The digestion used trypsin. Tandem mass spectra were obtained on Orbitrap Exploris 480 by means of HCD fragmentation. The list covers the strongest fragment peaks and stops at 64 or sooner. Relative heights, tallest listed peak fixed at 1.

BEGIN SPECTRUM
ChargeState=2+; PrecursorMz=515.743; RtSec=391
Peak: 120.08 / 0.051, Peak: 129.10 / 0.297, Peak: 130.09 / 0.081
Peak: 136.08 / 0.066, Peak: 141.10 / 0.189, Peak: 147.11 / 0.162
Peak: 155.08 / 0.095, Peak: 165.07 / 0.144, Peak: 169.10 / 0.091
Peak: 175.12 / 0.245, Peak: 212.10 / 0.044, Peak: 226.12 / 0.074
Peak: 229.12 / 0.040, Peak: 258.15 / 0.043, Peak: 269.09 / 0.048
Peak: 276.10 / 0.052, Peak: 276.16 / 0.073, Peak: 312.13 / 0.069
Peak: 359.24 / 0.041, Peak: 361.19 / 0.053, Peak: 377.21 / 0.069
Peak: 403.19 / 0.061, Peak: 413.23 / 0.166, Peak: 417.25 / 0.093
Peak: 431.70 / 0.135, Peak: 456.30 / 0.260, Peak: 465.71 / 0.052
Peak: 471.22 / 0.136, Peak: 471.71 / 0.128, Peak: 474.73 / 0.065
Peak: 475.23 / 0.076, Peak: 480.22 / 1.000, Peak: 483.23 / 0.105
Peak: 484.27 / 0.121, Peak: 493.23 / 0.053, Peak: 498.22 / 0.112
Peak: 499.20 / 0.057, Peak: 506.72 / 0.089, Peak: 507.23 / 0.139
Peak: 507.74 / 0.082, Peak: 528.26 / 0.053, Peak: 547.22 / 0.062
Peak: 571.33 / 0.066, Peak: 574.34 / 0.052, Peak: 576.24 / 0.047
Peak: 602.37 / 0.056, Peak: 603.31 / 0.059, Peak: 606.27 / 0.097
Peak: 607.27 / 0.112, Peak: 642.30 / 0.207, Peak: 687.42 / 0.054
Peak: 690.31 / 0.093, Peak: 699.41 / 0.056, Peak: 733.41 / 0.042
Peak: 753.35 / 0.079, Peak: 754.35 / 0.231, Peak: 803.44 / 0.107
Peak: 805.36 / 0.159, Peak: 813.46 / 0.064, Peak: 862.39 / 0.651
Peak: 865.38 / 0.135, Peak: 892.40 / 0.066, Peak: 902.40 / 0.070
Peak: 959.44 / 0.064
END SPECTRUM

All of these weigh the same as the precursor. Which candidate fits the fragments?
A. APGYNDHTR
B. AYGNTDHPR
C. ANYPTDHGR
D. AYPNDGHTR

A.

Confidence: 99%
Assignments: 480.22 (y8^2+) | 862.39 (y7) | 175.12 (y1) | 642.30 (y5) | 141.10 (a2) | 413.23 (y3) | 805.36 (y6) | 507.23 (p-NH3^2+) | 471.22 (y8-H2O^2+) | 431.70 (y7^2+) | 471.71 (y8-NH3^2+) | 155.08 (PG internal) | 169.10 (b2) | 226.12 (b3) | 276.16 (y2) | 136.08 (imm Y) | 959.44 (y8) | 403.19 (y6^2+) | 528.26 (y4)